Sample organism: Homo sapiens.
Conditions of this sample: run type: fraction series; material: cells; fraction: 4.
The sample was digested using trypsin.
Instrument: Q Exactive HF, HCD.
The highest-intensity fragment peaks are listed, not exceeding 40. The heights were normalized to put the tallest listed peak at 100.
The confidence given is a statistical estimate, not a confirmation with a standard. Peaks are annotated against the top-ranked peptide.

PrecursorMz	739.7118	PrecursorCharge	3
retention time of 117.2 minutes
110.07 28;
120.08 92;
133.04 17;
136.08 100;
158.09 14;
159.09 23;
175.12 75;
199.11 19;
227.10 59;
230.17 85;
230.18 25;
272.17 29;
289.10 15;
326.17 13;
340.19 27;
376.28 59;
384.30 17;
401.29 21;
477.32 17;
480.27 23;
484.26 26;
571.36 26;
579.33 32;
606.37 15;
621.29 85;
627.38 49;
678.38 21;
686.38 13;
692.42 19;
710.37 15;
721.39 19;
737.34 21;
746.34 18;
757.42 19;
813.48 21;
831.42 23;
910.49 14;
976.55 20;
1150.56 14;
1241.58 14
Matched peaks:
mz,ion
175.12,y1 +R
401.29,y3 +IL
627.38,y5 +PE
813.48,y7 +SV
976.55,y8 +Y
1241.58,b8
621.29,b8^2+
746.34,b10^2+ +YS
158.09,y1-NH3
480.27,y8-NH3^2+
831.42,b5-NH3
737.34,b10-H2O^2+
199.11,internal PE-CO
227.10,internal PE
326.17,internal VPE
340.19,internal PEI
120.08,immonium F
136.08,immonium Y
230.17,cleaved tag
Possible sequences: {"[TMT6plex]-ERFEGFMDYSVPEILR": 0.90}
PTMs: a TMT 6/10/11-plex tag on the N-terminus | Chemical formula: C98[13C]4H154N23[15N]O29S | Theoretical neutral mass: 2216.1139 Da | Mass error: -0.1 ppm | Share of listed intensity explained: 63% | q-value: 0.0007 | Protein's organism: Homo sapiens